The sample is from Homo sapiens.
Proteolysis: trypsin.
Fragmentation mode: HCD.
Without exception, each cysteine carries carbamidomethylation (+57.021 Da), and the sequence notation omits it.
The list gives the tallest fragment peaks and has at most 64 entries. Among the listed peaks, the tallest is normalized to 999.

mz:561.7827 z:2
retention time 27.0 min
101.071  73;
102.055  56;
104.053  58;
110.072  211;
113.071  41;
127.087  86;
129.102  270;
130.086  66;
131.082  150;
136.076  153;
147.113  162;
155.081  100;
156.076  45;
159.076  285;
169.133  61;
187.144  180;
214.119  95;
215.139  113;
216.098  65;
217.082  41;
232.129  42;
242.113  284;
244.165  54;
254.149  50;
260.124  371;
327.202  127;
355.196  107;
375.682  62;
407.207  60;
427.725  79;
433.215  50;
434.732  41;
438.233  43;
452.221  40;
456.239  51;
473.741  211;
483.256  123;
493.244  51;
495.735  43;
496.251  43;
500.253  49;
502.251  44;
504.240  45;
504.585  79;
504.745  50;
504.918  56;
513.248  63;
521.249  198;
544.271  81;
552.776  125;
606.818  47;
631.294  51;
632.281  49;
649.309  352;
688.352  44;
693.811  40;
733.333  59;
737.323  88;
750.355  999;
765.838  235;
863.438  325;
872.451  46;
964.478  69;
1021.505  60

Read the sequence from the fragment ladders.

The precursor m/z of 561.7827 at charge 2+ translates to a neutral mass of 1121.551 Da.

Here is the y series, read from the C-terminus and starting from water plus a proton (19.018):
y? 407.207: +388.189 = an unread stretch
y? 521.249: +114.042 = N
y? 649.309: +128.060 = Q
y? 750.355: +101.046 = T
y? 863.438: +113.083 = L/I
y? 964.478: +101.040 = T
y? 1021.505: +57.027 = G
From the end of the y ladder to the whole peptide (MH+): 101.05 = T

b series, read from the N-terminus, beginning at a proton (1.007):
b2 159.076: +158.069 = a gap (could be A + S, or G + T, in either order)
b3 260.124: +101.048 = T
b? 872.451: +612.327 = an unread stretch
Last b -> MH+ - H2O (whole peptide): 232.10 = a gap (could be M + T, in either order)

Joining the ladders at b 872.451 and y 407.207: 156.09 = R

From these steps alone: TGTLTQNR[gap 232.10]. L = Leu or Ile.

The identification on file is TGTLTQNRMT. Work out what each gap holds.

The gap of 232.10 is MT, calculated 232.088.
The whole peptide comes to 1121.550 Da, against 1121.551 measured.

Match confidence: confident
Annotation: {"y6": 750.355, "b3": 260.124, "y5": 649.309, "y7": 863.438, "b2": 159.076, "b3-18": 242.113, "y8-18^2": 473.741, "y4": 521.249, "internal TL-28": 187.144, "a2": 131.082, "precursor-18^2": 552.776, "internal TL": 215.139, "b4-18": 355.196, "b8-18^2": 427.725, "Imm-Q": 101.071, "y8": 964.478, "y6^2": 375.682, "y9": 1021.505, "y3": 407.207, "y6-17": 733.333, "Imm-M": 104.053, "y1-18": 102.055, "b9-18^2": 493.244, "b5-18": 456.239, "y5-18": 631.294, "y5-17": 632.281, "internal TQNR": 500.253, "b8": 872.451, "b9^2": 502.251, "a3": 232.129}